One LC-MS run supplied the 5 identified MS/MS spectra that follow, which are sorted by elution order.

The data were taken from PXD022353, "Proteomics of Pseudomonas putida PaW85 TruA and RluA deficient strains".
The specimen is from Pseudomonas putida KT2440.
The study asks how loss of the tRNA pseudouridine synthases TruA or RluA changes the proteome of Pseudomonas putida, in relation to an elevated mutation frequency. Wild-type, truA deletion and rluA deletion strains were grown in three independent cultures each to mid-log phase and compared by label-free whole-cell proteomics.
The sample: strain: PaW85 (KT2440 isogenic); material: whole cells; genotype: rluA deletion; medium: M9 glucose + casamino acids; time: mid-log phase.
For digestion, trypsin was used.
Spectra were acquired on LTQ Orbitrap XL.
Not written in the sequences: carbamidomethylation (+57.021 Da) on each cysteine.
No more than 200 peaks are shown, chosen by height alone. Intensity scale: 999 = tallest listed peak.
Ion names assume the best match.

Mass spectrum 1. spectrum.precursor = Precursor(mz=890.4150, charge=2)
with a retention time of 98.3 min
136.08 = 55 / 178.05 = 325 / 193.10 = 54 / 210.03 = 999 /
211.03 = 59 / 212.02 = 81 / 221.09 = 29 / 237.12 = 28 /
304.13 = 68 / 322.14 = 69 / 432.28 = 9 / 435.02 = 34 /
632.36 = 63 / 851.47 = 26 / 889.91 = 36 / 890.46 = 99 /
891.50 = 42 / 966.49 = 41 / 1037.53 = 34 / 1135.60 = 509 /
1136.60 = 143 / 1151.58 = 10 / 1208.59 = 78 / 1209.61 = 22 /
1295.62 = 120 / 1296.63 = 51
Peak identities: y(4) = 432.28, y(7) +YQQ = 851.47, y(8) +D = 966.49, y(9) +A = 1037.53, y(10) +N = 1151.58, y(11) +G = 1208.59, y(12) +S = 1295.62, b(2) +GY = 221.09, b(3) +T = 322.14, b(3)-H2O = 304.13, a(2) = 193.10, immonium Y = 136.08, y(12) M+1 = 1296.63
Peptide call: GYTYSGNADYQQTALK
P(correct): 90%
Bonds covered: 9 of 15; Source protein: Methyl-accepting chemotaxis protein McpQ (mcpQ, Q88D09); Position in protein: 186-201; Protein's organism: Pseudomonas putida; Measured neutral mass: 1778.815 Da

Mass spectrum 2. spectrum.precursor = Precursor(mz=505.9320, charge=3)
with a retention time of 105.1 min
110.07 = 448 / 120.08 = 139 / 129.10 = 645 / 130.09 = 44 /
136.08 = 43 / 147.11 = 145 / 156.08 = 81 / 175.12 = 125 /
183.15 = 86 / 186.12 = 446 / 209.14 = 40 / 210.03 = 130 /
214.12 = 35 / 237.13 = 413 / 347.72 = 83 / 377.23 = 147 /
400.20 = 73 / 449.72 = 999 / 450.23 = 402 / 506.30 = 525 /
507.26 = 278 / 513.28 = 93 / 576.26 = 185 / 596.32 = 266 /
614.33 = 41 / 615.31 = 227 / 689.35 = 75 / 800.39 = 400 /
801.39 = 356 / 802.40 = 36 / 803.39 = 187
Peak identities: y(1) +K = 147.11, y(5) = 576.26, y(6) +I = 689.35, y(7) +N = 803.39, b(2) +HV = 237.13, b(3) +Y = 400.20, b(4) +I = 513.28, b(5) +T = 614.33, y(1)-H2O = 129.10, y(1)-NH3 = 130.09, b(5)-H2O = 596.32, a(2) = 209.14, immonium H = 110.07, immonium Y = 136.08
Peptide call: HVYITVNINEGEK
P(correct): 99%
Bonds covered: 8 of 12; Source protein: Outer membrane protein assembly factor BamA (bamA, Q88HI4); Position in protein: 252-264; Protein's organism: Pseudomonas putida; Measured neutral mass: 1514.774 Da

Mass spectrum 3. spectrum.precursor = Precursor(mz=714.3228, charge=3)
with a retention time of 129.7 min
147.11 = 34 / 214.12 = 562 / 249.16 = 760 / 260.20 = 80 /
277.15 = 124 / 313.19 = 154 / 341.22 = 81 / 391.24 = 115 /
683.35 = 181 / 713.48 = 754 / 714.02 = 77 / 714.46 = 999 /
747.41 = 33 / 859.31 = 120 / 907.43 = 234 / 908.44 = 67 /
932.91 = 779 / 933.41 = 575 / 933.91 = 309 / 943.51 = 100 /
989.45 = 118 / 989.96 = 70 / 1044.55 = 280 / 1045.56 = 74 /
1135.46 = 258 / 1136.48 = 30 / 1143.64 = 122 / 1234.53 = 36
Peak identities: y(1) +K = 147.11, y(2) +L = 260.20, y(3) +M = 391.24, y(6) +QEV = 747.41, y(7) +C = 907.43, y(16)^2 = 932.91, y(17)^2 +L = 989.45, b(2) +YL = 277.15, b(10) = 1135.46, b(11) +V = 1234.53, a(2) = 249.16, y(7) M+1 = 908.44, y(16)^2 M+1 = 933.41, y(16)^2 M+2 = 933.91
Peptide call: YLGNDRDADDVCQEVMLK
P(correct): 90%
Bonds covered: 8 of 17; Source protein: RNA polymerase sigma factor SigX (PP_2088, Q88L47); Position in protein: 54-71; Protein's organism: Pseudomonas putida; Measured neutral mass: 2139.947 Da

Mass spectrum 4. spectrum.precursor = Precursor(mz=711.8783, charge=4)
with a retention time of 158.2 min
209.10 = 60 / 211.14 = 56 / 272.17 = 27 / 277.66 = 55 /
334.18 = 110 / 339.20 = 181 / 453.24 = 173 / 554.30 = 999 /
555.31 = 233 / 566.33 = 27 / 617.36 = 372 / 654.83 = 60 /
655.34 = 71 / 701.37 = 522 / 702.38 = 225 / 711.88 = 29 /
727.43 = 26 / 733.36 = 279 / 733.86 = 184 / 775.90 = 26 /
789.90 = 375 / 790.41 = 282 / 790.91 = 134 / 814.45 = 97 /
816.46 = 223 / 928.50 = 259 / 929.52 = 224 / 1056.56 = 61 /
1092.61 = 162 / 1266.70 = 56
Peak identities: y(2) +PR = 272.17, y(5) +PGQ = 554.30, y(5)^2 = 277.66, y(6) +F = 701.37, y(7) +L = 814.45, y(9) +QN = 1056.56, y(11) +PL = 1266.70, b(2) +HA = 209.10, b(8) = 928.50, b(13)^2 = 733.36, b(14)^2 +I = 789.90, b(6)-NH3 = 655.34, p^4 = 711.88, internal-IP = 211.14, internal-PLQ = 339.20, internal-PLQN = 453.24, internal-PLQNL = 566.33, y(5) M+1 = 555.31, y(6) M+1 = 702.38, b(13)^2 M+1 = 733.86, b(14)^2 M+1 = 790.41, b(14)^2 M+2 = 790.91
Peptide call: HAVLHNQKDASTYIPLQNLFPGQPR
P(correct): 90%
Bonds covered: 9 of 24; Source protein: 2-oxoglutarate dehydrogenase E1 component (sucA, Q88FA9); Position in protein: 635-659; Protein's organism: Pseudomonas putida; Measured neutral mass: 2843.484 Da

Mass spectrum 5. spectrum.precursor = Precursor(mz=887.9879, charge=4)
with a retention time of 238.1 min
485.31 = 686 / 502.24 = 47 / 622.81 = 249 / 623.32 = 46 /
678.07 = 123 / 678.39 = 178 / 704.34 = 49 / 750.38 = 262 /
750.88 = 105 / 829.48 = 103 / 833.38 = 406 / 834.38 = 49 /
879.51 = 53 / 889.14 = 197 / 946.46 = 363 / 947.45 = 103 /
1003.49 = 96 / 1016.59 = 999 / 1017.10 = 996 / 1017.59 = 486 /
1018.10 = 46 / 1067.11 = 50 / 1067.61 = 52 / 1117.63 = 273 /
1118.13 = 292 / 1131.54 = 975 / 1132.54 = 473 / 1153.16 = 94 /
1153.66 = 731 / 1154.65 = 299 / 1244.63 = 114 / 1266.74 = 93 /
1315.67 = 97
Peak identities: y(4) = 485.31, y(8) = 829.48, y(11) +PNI = 1153.66, y(12) +L = 1266.74, y(19)^2 = 1016.59, y(19)^3 = 678.07, y(20)^2 +T = 1067.11, y(21)^2 +T = 1117.63, y(22)^2 +A = 1153.16, b(7) = 704.34, b(8) +E = 833.38, b(9) +L = 946.46, b(10) +G = 1003.49, b(10)^2 = 502.24, b(11) +Q = 1131.54, b(12) +L = 1244.63, b(12)^2 = 622.81, b(13) +A = 1315.67, b(15)-H2O^2 = 750.38, y(19)^3 M+1 = 678.39, b(15)-H2O^2 M+1 = 750.88, b(8) M+1 = 834.38, b(9) M+1 = 947.45, y(19)^2 M+1 = 1017.10, y(19)^2 M+2 = 1017.59, y(20)^2 M+1 = 1067.61, y(21)^2 M+1 = 1118.13, b(11) M+1 = 1132.54
Peptide call: [Gln->pyro-Glu]-QVGDHLAELGQLATTPEANIIKLPNISASVPQLK
P(correct): 90%
Bonds covered: 13 of 33; Source protein: Isocitrate dehydrogenase [NADP] (idh, Q88FS1); Position in protein: 62-95; Protein's organism: Pseudomonas putida; Measured neutral mass: 3547.922 Da